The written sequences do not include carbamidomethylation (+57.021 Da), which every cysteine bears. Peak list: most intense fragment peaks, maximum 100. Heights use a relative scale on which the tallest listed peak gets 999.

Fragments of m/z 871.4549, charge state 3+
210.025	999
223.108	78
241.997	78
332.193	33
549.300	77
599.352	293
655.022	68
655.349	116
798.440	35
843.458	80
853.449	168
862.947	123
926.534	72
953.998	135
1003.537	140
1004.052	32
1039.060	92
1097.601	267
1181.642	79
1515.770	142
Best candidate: YSN(+0.98)GLAVGWREPIAPTTAQPAVAKN, low
Precursor neutral mass: 2611.343 Da
Matched peaks: 332.193: y3 | 599.352: y6 | 798.440: y8 | 1097.601: y11 | 549.300: y11 2+ | 953.998: y18 2+ | 1003.537: y19 2+ | 1039.060: y20 2+ | 1181.642: y23 2+ | 1515.770: b14 | 223.108: a2

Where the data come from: Species sampled: Pseudomonas putida KT2440. The study asks how loss of the tRNA pseudouridine synthases TruA or RluA changes the proteome of Pseudomonas putida, in relation to an elevated mutation frequency. Wild-type, truA deletion and rluA deletion strains were grown in three independent cultures each to mid-log phase and compared by label-free whole-cell proteomics. Digestion protease: trypsin. Measurements were performed with LTQ Orbitrap XL as the instrument.